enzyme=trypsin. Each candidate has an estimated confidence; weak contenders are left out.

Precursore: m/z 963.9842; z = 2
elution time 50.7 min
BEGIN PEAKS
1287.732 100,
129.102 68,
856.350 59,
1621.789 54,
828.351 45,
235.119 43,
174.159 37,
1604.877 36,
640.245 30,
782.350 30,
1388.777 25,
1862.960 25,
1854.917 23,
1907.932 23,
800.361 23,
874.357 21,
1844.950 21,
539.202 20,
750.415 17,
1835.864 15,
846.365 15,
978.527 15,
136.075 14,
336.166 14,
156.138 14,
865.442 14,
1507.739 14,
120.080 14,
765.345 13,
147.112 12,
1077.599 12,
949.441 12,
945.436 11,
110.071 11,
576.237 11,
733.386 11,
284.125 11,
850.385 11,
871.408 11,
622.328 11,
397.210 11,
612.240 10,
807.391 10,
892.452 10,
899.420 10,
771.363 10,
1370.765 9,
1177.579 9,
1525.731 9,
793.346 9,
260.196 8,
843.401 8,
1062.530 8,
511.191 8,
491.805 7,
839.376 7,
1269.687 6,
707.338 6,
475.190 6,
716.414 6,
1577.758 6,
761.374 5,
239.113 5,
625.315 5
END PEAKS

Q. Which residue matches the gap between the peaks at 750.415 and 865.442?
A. Peak-to-peak difference 115.027; matches aspartate (D), residue mass 115.027.

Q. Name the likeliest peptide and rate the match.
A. (+42.01)-M(+15.99)DPHTPIVLDQGTGFLK - 0.99

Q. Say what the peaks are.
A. imm(H) (110.071), imm(F) (120.080), y1-18 (129.102), y1 (147.112), y2 (260.196), int(PHT) (336.166), b4 (539.202), b5 (640.245), y7-17 (733.386), y7 (750.415), b7 (850.385), y8 (865.442), b8 (949.441), y9 (978.527), b9 (1062.530), y10 (1077.599), b10 (1177.579), y12 (1287.732), y13-18 (1370.765), y13 (1388.777), y15-18 (1604.877)